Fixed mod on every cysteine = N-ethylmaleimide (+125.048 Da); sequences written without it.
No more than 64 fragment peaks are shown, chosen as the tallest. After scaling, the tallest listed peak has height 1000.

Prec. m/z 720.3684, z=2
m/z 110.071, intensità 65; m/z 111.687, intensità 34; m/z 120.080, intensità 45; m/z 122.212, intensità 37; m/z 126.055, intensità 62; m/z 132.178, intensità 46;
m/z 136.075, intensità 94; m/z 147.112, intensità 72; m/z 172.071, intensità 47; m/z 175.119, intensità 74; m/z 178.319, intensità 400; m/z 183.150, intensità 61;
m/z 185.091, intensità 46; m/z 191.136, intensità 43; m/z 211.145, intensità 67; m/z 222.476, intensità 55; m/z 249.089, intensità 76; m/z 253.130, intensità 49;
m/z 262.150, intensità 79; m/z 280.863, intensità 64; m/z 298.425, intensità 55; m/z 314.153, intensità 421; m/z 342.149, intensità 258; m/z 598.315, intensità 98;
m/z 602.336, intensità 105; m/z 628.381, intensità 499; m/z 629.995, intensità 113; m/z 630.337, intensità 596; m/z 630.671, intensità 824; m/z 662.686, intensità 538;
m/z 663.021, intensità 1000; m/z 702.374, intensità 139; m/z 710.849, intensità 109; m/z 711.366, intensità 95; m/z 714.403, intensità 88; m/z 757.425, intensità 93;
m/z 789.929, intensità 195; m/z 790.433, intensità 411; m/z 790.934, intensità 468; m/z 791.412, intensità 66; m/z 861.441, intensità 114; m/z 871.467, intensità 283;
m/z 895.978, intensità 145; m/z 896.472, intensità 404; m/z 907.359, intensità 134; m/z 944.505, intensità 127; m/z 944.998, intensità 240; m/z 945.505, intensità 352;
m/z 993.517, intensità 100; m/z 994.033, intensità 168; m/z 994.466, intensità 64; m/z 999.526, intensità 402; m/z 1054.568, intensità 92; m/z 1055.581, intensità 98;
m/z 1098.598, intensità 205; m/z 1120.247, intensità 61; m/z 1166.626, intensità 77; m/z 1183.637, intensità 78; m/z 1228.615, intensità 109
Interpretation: CLVQNEPGVLSR, probability 0.99
Modifications: only the fixed ones; Chemical formula: C61H102N18O20S; Calculated mass: 1438.7238 Da; Bond coverage: 7 of 11; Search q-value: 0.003
Explained peaks: {"175.119": "y1 +R", "262.150": "y2 +S", "628.381": "y6", "757.425": "y7 +E", "871.467": "y8 +N", "999.526": "y9 +Q", "1098.598": "y10 +V", "342.149": "b2 +CL", "314.153": "a2", "711.366": "parent-H2O^2"}

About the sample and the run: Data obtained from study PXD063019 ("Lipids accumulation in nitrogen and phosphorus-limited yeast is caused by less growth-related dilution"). The study's record names Yarrowia lipolytica and Rhodotorula toruloides. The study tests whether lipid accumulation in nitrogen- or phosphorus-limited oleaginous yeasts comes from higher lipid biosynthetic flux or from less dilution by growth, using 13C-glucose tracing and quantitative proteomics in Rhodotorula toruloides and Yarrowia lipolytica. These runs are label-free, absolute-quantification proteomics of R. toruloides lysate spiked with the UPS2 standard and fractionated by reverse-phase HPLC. The sample: strain: IFO0880; material: cells; method: label-free data-dependent acquisition, Orbitrap Fusion Lumos. The peptides result from digestion with trypsin. These are HCD spectra.